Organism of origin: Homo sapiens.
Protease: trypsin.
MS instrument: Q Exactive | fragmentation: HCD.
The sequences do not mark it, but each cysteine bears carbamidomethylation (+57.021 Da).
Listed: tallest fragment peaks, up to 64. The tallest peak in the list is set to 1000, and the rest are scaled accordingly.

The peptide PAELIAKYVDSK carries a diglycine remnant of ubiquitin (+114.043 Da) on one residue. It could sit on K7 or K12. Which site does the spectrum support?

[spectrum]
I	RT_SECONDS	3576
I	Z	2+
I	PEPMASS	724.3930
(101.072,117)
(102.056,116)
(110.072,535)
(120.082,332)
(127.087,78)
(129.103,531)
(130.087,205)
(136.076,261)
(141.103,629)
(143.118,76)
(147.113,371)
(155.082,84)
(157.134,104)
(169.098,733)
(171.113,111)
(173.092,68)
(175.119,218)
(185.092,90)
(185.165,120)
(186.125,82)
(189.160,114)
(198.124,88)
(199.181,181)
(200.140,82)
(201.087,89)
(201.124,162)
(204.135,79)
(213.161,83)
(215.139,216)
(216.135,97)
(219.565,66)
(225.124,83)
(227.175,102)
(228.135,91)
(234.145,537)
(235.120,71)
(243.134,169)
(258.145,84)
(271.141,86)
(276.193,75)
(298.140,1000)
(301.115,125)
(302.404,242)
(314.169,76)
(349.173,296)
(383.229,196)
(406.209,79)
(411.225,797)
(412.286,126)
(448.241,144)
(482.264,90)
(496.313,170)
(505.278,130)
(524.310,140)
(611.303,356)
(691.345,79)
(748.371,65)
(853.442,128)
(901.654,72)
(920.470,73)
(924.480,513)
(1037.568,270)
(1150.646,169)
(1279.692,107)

The site that agrees with y1 at 147.113, y2 at 234.145 and y5 at 611.303 is K7 and not K12. The modification lies on K7, hence PAELIAK(gg)YVDSK.

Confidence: 99%
Peak annotations: 102.056 imm. E, 129.103 y1-H2O, 130.087 y1-NH3, 136.076 imm. Y, 141.103 a2, 147.113 y1, 169.098 b2, 173.092 AE-CO internal, 199.181 LI-CO internal, 201.087 AE internal, 215.139 EL-CO internal, 216.135 y2-H2O, 225.124 EL-H2O internal, 227.175 LI internal, 234.145 y2, 243.134 EL internal, 298.140 b3, 314.169 AEL internal, 349.173 y3, 383.229 a4, 406.209 K(gg)Y internal, 411.225 b4, 448.241 y4, 496.313 a5, 505.278 K(gg)YV internal, 524.310 b5, 611.303 y5, 853.442 y6, 924.480 y7, 1037.568 y8, 1150.646 y9, 1279.692 y10